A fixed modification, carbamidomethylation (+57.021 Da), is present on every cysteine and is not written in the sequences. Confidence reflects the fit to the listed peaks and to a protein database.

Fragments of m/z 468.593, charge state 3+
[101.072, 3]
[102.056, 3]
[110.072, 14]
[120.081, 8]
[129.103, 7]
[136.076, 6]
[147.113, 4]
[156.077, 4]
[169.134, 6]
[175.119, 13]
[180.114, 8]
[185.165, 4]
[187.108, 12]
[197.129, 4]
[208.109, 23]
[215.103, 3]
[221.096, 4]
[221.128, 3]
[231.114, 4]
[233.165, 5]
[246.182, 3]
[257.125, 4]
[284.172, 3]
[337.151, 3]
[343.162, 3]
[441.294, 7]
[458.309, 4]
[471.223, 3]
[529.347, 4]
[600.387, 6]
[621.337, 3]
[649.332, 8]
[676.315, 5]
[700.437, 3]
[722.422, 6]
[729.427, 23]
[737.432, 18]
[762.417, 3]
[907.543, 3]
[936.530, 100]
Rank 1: DVQQPVPGVTVHK, firm
Modified residues: none; Formula: C62H102N18O19; Calculated mass: 1402.7569 Da; Matched intensity: 22%; Bond coverage: 6 of 12; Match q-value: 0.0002; Protein's organism: Streptomyces rimosus; Measured neutral mass: 1402.757 Da; Order not shown by the fragments: D1-V2, P5-V6, P7-V11
Assigned peaks:
[101.072, 3] Q immonium
[102.056, 3] ?
[110.072, 14] H immonium
[120.081, 8] ?
[129.103, 7] y1-H2O
[136.076, 6] ?
[147.113, 4] y1
[156.077, 4] ?
[169.134, 6] ?
[175.119, 13] ?
[180.114, 8] ?
[185.165, 4] ?
[187.108, 12] a2
[197.129, 4] ?
[208.109, 23] ?
[215.103, 3] b2
[221.096, 4] ?
[221.128, 3] ?
[231.114, 4] ?
[233.165, 5] ?
[246.182, 3] ?
[257.125, 4] ?
[284.172, 3] y2
[337.151, 3] ?
[343.162, 3] b3
[441.294, 7] ?
[458.309, 4] ?
[471.223, 3] b4
[529.347, 4] ?
[600.387, 6] ?
[621.337, 3] ?
[649.332, 8] b6-H2O
[676.315, 5] ?
[700.437, 3] ?
[722.422, 6] ?
[729.427, 23] ?
[737.432, 18] y7
[762.417, 3] ?
[907.543, 3] ?
[936.530, 100] ?

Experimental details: The sample is from Streptomyces rimosus subsp. rimosus. Protein digestion was performed with trypsin. Spectra were acquired on Q Exactive HF. Fragments with a clear isotope pattern were recalculated as singly charged ions.